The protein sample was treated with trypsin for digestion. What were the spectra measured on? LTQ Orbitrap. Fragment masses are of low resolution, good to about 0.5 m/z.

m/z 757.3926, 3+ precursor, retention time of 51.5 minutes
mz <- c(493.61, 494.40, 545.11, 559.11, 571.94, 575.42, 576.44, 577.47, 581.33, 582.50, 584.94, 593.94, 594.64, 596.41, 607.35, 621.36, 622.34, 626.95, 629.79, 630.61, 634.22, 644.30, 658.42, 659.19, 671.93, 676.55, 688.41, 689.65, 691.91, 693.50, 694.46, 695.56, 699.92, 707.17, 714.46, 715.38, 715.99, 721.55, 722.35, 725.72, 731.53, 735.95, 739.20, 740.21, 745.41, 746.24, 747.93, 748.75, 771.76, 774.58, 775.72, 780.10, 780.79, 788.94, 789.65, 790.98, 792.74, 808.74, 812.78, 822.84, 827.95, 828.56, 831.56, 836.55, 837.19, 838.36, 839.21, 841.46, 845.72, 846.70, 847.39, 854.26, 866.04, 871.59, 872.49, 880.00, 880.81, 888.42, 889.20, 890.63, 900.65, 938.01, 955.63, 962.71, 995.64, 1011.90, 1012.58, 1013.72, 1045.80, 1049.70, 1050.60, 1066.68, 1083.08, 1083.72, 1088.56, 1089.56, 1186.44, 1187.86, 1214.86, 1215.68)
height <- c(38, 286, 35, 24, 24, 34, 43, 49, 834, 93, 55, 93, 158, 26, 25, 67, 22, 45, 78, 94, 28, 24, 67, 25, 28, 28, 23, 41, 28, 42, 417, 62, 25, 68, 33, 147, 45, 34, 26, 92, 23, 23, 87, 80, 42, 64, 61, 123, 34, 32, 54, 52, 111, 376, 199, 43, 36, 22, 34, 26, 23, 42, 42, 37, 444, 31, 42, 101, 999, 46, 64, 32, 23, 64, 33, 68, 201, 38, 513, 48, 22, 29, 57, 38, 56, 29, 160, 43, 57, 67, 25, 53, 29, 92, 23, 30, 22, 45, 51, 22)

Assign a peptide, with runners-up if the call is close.
VAGHPDVVINNAAGNFISPSER[+6.0201] [99%]

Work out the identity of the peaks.
y4 494.40
y5 581.33
y6 694.46
y7 841.46
y8 955.63
y9 1012.58
y10 1083.72
y14^2+ 748.75
b12^2+ 594.64
b15^2+ 715.38
b16^2+ 788.94
b17^2+ 845.72
b18^2+ 889.20
y5 M+1 582.50
y6 M+1 695.56
y9 M+1 1013.72

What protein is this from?
2,4-dienoyl-CoA reductase [(3E)-enoyl-CoA-producing], mitochondrial (Decr1, Q9CQ62), residues 134 to 155.

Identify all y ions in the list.
y4, y5, y6, y7, y8, y9, y10 and y14.

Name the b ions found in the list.
b12, b15, b16, b17 and b18.

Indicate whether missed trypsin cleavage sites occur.
Zero missed sites.